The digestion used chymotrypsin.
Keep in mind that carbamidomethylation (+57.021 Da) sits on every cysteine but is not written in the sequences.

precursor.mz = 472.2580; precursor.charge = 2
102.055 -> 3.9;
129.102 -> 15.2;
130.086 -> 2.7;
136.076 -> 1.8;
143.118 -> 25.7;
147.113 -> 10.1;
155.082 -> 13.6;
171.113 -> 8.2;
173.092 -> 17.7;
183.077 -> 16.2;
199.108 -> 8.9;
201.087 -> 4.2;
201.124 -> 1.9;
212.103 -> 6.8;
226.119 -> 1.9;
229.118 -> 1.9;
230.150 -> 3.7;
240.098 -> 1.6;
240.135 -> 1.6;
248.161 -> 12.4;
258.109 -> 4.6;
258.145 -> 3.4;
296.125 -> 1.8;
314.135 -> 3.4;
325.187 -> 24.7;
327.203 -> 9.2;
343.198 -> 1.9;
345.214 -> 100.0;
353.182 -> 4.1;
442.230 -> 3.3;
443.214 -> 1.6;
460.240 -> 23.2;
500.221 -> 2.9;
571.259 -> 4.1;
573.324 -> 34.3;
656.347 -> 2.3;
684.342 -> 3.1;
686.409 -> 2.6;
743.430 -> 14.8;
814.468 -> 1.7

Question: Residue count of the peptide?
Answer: A total of 9 residues.

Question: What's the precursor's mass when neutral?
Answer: The m/z less the proton mass (1.00728), all multiplied by 2, is 942.501 Da.

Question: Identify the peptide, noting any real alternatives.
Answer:
  EAGIIDPTK, confident, 99%

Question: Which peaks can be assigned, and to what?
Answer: 102.055: a1+ | 129.102: y1-H2O+ | 130.086: y1-NH3+ | 143.118: int(GI-CO) | 147.113: y1+ | 171.113: int(GI) | 173.092: a2+ | 183.077: b2-H2O+ | 199.108: int(PT) | 201.087: b2+ | 201.124: int(ID-CO) | 229.118: int(ID) | 230.150: y2-H2O+ | 240.098: b3-H2O+ | 248.161: y2+ | 258.109: b3+ | 296.125: int(DPT-H2O) | 314.135: int(DPT) | 327.203: y3-H2O+ | 345.214: y3+ | 353.182: b4-H2O+ | 442.230: y4-H2O+ | 443.214: y4-NH3+ | 460.240: y4+ | 573.324: y5+ | 686.409: y6+ | 743.430: y7+ | 814.468: y8+